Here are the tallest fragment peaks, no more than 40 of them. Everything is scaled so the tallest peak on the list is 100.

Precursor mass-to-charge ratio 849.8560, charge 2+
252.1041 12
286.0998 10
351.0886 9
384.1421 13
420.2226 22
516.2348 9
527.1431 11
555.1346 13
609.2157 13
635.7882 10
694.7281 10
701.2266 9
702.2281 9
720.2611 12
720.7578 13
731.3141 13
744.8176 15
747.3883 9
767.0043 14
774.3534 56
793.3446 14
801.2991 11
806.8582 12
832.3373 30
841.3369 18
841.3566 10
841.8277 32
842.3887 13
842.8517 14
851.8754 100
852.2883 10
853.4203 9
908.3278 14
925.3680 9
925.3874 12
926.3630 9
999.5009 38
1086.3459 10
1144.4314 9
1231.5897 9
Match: NHC(cam)C(cam)QPKPPC(cam)C(cam)IK (0.55) or none of these (0.45)
Precursor neutral mass: 1697.697 Da
Ions assigned: 252.10 b2, 384.14 a3, 420.22 y3, 555.13 b4-NH3, 635.79 y10-NH3²⁺, 720.26 b11²⁺, 720.76 b11²⁺ iso1, 774.35 y6, 841.36 precursor-NH3²⁺, 908.33 b7-NH3, 925.37 b7, 926.36 b7 iso1, 999.50 y8

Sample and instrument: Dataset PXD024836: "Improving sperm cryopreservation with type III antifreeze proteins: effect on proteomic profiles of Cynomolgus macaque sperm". Sample details: organism: Macaca fascicularis; material: sperm. Digestion of the proteins employed trypsin. Note that the instrument was timsTOF Pro.